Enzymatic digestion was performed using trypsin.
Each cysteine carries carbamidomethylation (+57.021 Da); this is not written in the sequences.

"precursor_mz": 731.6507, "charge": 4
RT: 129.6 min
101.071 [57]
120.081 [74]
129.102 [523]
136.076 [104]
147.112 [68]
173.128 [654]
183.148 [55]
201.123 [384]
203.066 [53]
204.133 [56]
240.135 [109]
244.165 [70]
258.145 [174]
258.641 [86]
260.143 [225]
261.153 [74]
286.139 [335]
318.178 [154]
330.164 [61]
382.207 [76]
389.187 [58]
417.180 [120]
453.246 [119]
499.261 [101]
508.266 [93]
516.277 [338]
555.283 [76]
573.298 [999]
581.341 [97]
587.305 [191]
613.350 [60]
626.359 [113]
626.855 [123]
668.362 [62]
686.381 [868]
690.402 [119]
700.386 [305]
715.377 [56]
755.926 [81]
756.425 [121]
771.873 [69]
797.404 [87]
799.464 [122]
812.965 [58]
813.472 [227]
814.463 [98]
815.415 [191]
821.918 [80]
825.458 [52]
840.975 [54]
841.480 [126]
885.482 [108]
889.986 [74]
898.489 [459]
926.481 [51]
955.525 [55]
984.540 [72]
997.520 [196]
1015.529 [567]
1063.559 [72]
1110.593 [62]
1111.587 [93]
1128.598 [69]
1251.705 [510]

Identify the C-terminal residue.
It is lysine (K).

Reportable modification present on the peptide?
Yep: deamidation on N11.

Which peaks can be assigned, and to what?
147.11 y1 +K; 204.13 y2 +G; 261.15 y3 +G; 318.18 y4 +G; 516.28 y6 +PT; 258.64 y6++; 573.30 y7 +G; 686.38 y8 +L; 799.46 y9 +I; 984.54 y11 +NA; 1251.71 y14 +PGL; 626.36 y14++; 690.40 y15++ +K; 755.93 y16++ +M; 840.98 y18++ +GI; 898.49 y19++ +N[Deamidated]; 201.12 b2 +TV; 330.16 b3 +E; 587.31 b5 +KE; 700.39 b6 +I; 813.47 b7 +L; 1015.53 b9 +SD; 508.27 b9++; 1128.60 b10 +I; 885.48 b16++; 926.48 b28+++; 129.10 y1-H2O; 555.28 y7-H2O; 668.36 y8-H2O; 889.99 y19-NH3++; 997.52 b9-H2O; 499.26 b9-H2O++; 1110.59 b10-H2O; 1111.59 b10-NH3; 173.13 a2; 203.07 internal SD; 240.14 internal EK-H2O; 258.15 internal EK; 260.14 internal MK; 286.14 internal IN[Deamidated]G; 382.21 internal PGLN; 417.18 internal N[Deamidated]GIM; 453.25 internal PGLNA; 626.86 y14++ isotope; 756.43 y16++ isotope

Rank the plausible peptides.
TVEKEILSDIN[Deamidated]GIMKPGLNAILGPTGGGK, 0.95

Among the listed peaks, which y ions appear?
y1, y2, y3, y4, y6, y7, y8, y9, y11, y14, y15, y16, y18 and y19.

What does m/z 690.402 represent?
m/z 690.402 = y15++; the last 15 residues (KPGLNAILGPTGGGK), charge 2+.

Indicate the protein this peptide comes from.
Broad substrate specificity ATP-binding cassette transporter ABCG2 (Abcg2, Q7TMS5), residues 57 to 85.